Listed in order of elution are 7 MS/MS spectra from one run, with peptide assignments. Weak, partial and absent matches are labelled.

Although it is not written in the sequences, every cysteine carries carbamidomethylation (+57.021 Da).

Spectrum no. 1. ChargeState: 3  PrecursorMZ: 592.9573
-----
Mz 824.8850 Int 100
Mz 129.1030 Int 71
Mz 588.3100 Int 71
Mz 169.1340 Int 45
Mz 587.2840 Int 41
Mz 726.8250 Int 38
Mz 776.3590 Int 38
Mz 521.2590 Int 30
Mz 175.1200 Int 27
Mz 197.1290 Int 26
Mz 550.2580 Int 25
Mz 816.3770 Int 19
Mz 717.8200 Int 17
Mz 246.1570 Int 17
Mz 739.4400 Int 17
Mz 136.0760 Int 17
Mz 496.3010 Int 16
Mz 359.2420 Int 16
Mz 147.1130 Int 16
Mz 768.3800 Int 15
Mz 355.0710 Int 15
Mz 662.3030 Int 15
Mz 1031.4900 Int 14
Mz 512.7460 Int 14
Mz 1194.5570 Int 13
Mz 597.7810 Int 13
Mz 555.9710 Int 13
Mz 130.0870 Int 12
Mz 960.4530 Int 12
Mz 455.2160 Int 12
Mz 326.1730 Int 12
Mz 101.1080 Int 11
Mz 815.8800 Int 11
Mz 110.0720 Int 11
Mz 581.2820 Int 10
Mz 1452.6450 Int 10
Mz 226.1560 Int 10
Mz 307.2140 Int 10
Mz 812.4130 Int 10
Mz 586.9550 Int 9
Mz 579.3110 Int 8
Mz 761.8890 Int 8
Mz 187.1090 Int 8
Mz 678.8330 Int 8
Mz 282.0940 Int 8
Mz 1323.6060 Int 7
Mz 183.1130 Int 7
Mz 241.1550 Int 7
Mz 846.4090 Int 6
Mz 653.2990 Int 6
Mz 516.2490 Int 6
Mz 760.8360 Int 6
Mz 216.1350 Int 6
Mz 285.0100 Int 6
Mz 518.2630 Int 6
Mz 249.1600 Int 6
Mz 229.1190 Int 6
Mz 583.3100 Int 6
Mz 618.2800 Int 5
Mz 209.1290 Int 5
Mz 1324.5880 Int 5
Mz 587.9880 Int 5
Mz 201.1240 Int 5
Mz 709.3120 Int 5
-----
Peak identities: none
Best match: not identified

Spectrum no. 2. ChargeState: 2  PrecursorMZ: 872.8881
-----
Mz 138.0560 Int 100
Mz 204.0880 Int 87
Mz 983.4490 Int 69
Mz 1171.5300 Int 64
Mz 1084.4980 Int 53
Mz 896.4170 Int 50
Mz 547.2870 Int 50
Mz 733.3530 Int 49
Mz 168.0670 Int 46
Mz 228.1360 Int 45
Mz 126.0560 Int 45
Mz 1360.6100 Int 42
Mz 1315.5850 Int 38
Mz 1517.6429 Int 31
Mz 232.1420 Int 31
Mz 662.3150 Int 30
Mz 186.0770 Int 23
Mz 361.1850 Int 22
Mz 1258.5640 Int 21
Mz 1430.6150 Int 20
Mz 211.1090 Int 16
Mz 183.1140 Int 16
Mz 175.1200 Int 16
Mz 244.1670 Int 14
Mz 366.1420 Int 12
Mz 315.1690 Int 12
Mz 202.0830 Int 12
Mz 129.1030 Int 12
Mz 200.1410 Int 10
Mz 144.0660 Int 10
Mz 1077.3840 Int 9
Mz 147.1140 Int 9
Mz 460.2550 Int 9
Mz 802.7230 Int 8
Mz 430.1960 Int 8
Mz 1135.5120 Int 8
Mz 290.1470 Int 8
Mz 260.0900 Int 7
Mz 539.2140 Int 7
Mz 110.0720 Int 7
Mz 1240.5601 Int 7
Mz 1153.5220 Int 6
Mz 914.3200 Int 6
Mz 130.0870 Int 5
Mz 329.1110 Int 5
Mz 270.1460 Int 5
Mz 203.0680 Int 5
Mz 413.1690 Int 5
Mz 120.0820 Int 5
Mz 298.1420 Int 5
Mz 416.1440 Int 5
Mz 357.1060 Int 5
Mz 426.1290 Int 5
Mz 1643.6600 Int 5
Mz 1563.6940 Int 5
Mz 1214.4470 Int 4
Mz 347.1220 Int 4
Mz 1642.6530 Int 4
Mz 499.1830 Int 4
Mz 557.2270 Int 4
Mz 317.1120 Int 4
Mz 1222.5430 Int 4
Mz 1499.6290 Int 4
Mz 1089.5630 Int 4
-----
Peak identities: none
Best match: unassigned

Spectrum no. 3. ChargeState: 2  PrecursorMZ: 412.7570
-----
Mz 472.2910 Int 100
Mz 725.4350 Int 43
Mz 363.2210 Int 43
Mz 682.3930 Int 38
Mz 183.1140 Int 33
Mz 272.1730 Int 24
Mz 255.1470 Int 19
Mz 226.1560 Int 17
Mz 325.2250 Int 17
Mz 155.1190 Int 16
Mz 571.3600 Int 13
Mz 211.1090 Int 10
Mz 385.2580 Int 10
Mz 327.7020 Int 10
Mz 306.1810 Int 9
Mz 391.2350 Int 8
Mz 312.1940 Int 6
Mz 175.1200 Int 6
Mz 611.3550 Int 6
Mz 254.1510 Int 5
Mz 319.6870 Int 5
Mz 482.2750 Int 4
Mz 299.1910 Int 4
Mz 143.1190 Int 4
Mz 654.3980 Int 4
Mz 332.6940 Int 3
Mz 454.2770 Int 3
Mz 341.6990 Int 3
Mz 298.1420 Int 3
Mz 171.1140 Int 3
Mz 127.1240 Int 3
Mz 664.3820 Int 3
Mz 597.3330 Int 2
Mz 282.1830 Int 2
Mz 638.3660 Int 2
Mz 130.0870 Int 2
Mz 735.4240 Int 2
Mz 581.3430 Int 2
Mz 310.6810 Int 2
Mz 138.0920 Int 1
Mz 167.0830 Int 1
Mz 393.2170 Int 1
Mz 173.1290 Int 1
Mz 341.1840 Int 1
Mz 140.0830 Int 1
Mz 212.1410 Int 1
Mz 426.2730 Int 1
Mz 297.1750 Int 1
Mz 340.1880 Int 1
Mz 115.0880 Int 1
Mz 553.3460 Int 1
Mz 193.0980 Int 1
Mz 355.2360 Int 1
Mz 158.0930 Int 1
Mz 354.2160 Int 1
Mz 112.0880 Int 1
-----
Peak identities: 112.09 [immonium R-NH3] | 158.09 [y1-NH3] | 175.12 [y1] | 255.15 [y2-NH3] | 272.17 [y2] | 385.26 [y3] | 553.35 [b5] | 571.36 [y5]
Best match: RPSVLPR
Estimated probability: 0.65

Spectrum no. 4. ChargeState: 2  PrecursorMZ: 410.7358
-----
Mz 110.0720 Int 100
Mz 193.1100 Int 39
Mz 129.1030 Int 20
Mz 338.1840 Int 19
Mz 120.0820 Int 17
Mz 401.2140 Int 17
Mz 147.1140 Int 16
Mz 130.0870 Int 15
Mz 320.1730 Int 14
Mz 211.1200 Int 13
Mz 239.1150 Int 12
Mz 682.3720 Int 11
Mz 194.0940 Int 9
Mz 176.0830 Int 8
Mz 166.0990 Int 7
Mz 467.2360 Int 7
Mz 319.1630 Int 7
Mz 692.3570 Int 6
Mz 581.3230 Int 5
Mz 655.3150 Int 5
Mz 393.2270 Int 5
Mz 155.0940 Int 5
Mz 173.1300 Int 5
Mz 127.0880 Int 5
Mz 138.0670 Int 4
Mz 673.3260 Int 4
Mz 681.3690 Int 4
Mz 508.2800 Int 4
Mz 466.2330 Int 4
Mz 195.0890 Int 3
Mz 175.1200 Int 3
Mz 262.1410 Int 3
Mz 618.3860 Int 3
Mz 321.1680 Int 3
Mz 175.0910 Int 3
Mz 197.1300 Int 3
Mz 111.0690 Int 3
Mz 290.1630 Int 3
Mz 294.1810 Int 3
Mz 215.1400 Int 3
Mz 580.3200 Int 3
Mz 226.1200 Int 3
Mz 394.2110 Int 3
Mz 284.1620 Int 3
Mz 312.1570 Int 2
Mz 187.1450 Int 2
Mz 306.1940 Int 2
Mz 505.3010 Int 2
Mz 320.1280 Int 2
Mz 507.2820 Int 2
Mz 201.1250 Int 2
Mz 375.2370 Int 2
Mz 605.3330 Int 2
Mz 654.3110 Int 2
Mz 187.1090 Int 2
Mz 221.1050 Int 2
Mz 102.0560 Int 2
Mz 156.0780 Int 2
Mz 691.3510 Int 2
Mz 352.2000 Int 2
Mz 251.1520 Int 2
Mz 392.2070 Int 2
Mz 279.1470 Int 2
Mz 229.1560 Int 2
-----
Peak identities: 129.10 [y1-H2O] | 130.09 [y1-NH3] | 147.11 [y1] | 605.33 [y5] | 692.36 [y6]
Best match: KSQRSSK
Estimated probability: 0.50

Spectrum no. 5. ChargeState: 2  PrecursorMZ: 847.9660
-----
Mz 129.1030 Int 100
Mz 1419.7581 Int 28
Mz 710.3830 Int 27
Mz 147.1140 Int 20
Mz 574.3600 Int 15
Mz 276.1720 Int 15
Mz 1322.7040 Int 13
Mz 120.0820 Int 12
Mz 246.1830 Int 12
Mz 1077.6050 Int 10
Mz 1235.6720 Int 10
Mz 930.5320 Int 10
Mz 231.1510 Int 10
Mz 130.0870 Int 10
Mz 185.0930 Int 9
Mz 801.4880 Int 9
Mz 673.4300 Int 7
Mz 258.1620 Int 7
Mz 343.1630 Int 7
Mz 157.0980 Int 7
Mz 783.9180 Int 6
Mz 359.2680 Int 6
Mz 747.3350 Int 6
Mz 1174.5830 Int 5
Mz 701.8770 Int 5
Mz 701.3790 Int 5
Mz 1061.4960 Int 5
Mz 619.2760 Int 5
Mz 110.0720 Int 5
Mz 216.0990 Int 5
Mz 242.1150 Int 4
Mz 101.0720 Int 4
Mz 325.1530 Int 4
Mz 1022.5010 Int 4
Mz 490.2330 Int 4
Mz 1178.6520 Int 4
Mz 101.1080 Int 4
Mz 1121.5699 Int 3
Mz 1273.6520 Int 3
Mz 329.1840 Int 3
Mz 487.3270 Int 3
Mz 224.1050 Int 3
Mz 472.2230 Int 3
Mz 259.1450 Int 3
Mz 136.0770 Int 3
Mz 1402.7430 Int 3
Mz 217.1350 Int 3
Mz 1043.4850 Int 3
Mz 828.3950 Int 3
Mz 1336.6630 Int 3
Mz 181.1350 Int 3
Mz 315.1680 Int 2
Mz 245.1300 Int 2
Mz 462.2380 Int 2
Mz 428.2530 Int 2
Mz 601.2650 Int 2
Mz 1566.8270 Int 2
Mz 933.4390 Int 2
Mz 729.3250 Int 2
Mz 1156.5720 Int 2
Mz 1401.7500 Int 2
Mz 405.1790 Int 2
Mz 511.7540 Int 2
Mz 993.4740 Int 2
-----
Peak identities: 101.07 [immonium Q] | 101.11 [a1] | 120.08 [immonium F] | 129.10 [y1-H2O] | 130.09 [y1-NH3] | 147.11 [y1] | 157.10 [internal PS-CO] | 185.09 [internal PS] | 216.10 [internal SQ] | 217.14 [internal FP-CO] | 224.11 [internal PSG-H2O] | 242.12 [internal PSG] | 245.13 [internal FP] | 246.18 [y2] | 258.16 [b2-H2O] | 259.15 [b2-NH3] | 276.17 [b2] | 315.17 [internal QVS] | 329.18 [internal SQL] | 343.16 [internal PSGT] | 359.27 [y3] | 405.18 [internal FEQ] | 428.25 [internal VSQL] | 487.33 [y4] | 490.23 [internal PSGTF] | 511.75 [b9++] | 574.36 [y5] | 619.28 [internal PSGTFE] | 673.43 [y6] | 701.38 [y13-H2O++] | 701.88 [y13-H2O++ M+1] | 710.38 [y13++] | 783.92 [y14++] | 801.49 [y7] | 930.53 [y8] | 1022.50 [b9] | 1077.61 [y9] | 1121.57 [b10] | 1178.65 [y10] | 1235.67 [y11] | 1322.70 [y12] | 1336.66 [b12] | 1401.75 [y13-H2O] | 1402.74 [y13-NH3] | 1419.76 [y13] | 1566.83 [y14]
Best match: KFPSGTFEQVSQLVK
Estimated probability: 0.99

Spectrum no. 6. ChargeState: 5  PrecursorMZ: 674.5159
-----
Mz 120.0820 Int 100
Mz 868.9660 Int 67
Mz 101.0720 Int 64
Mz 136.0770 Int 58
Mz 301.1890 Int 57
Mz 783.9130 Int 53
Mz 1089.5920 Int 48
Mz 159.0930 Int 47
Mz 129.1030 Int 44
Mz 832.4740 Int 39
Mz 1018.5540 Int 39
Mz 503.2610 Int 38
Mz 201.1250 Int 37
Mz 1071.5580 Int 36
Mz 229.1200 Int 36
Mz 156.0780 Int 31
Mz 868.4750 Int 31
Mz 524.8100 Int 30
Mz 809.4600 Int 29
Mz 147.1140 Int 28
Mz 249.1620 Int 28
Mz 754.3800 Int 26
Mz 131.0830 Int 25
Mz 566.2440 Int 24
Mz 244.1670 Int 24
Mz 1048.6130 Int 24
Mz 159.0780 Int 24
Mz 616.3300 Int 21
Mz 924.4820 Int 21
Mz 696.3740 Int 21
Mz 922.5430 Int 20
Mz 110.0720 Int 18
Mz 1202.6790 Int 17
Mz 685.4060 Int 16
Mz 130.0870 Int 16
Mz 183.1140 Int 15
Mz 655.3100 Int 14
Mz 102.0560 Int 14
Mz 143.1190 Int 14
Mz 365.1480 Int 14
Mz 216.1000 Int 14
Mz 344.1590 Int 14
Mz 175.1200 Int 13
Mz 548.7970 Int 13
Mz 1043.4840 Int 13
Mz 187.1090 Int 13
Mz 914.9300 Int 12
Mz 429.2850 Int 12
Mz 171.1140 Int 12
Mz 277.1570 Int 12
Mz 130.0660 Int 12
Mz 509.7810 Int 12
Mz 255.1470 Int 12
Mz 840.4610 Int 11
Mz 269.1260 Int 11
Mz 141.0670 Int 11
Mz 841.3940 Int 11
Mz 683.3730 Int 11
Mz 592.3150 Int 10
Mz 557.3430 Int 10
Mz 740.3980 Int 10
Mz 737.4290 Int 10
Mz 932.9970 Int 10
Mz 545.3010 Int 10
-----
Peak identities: none
Best match: no peptide assigned

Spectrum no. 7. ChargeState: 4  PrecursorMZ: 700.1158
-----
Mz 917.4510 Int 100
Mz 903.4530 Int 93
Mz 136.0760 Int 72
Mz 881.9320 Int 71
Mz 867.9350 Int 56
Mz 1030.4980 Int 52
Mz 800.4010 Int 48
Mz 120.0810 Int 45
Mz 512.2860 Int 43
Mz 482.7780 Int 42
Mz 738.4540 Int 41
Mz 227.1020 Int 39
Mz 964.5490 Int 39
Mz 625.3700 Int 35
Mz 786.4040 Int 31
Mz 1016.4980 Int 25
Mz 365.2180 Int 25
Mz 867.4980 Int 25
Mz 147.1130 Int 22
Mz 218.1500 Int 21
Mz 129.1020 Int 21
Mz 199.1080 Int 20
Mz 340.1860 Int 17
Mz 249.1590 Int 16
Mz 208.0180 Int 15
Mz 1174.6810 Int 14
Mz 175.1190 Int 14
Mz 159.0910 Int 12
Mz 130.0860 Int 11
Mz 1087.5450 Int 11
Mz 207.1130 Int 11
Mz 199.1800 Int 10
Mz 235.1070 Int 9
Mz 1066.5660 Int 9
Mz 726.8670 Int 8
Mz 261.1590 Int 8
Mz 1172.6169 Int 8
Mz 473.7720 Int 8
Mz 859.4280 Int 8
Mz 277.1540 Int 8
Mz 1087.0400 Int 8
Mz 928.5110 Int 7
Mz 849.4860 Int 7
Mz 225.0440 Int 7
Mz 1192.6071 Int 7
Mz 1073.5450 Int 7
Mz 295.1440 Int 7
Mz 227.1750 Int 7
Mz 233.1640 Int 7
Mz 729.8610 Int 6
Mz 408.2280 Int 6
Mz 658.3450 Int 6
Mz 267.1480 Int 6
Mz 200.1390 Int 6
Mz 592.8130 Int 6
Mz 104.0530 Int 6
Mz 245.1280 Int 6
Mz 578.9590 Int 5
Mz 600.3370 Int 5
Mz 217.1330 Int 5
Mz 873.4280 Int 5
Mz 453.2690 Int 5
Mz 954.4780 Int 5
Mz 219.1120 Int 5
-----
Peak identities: none
Best match: unidentified

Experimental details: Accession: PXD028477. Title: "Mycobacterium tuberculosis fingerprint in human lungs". The study covers Homo sapiens and Mycobacterium tuberculosis H37Rv. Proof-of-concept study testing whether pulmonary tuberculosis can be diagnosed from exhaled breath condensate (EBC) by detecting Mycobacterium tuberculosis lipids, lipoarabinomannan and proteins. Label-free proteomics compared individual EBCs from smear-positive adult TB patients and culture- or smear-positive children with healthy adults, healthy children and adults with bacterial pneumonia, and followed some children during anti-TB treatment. Conditions of this sample: material: exhaled breath condensate; extract: total protein, trypsin digest. The proteins had been digested by trypsin. The spectra were recorded on Q Exactive HF-X.